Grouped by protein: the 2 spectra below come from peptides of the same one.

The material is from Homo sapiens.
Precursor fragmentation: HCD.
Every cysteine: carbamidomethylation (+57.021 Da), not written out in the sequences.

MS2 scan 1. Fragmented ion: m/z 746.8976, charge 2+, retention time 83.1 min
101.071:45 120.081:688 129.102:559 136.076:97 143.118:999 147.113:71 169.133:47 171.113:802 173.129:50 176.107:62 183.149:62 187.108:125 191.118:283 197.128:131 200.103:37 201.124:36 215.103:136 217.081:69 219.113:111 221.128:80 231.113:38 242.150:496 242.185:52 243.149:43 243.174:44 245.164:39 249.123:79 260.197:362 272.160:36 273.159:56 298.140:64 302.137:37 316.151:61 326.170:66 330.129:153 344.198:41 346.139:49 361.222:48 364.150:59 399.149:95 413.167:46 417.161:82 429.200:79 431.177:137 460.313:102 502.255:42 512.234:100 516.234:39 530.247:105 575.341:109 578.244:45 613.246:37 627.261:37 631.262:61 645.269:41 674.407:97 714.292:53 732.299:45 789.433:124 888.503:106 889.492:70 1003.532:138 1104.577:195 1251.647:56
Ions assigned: 260.197 y2+, 460.313 y4+, 575.341 y5+, 674.407 y6+, 789.433 y7+, 888.503 y8+, 1003.532 y9+, 1104.577 y10+, 1251.647 y11+, 171.113 b2+, 242.150 b3+, 242.185 y2-H2O+, 143.118 a2+, 173.129 int. SI-CO, 187.108 int. DV-CO, 191.118 int. AF-CO, 201.124 int. SI, 215.103 int. DV, 217.081 int. TD, 219.113 int. AF, 221.128 int. FT-CO, 231.113 int. FT-H2O, 249.123 int. FT, 298.140 int. TDV-H2O, 302.137 int. VDS, 316.151 int. TDV, 330.129 int. DVD, 346.139 int. FTD-H2O, 364.150 int. FTD, 417.161 int. DVDS, 429.200 int. DVDV, 431.177 int. TDVD, 120.081 imm(F)
Top hit: GLAFTDVDVDSIKI, probability 99%

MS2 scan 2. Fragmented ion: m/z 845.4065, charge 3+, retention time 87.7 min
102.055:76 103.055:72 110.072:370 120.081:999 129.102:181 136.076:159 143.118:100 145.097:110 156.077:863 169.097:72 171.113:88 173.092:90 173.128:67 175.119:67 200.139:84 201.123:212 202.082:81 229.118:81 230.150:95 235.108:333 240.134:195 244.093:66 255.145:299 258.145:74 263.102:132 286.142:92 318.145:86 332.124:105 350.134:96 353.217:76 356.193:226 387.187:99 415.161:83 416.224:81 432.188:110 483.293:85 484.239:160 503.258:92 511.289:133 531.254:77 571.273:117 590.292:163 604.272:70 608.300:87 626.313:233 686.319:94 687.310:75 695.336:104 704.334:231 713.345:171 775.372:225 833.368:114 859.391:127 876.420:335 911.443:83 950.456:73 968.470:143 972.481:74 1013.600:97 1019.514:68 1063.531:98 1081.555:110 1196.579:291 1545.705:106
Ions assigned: 156.077 y1+, 255.145 y2+, 356.193 y3+, 503.258 y4+, 590.292 y5+, 704.334 y6+, 775.372 y7+, 876.420 y8+, 240.134 b2+, 511.289 b5+, 626.313 b6+, 713.345 b7+, 911.443 b9+, 968.470 b10+, 1081.555 b11+, 1196.579 b12+, 1545.705 b15+, 686.319 y6-H2O+, 687.310 y6-NH3+, 859.391 y8-NH3+, 972.481 y9-NH3+, 608.300 b6-H2O+, 695.336 b7-H2O+, 950.456 b10-H2O+, 1063.531 b11-H2O+, 483.293 a5+, 143.118 int. GL-CO, 145.097 int. TA-CO, 171.113 int. GL, 173.092 int. TA, 173.128 int. TV-CO, 201.123 int. TV, 202.082 int. NS, 229.118 int. LD, 230.150 int. KT, 235.108 int. FS, 263.102 int. DF, 286.142 int. GLD, 332.124 int. DFS-H2O, 350.134 int. DFS, 387.187 int. TGLD, 484.239 int. PTGID, 110.072 imm(H), 120.081 imm(F)
Top hit: [-17.0265]-QKTGLDSPTGIDFSDITANSFTVH, probability 99%

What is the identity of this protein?
Fibronectin (FN1, P02751).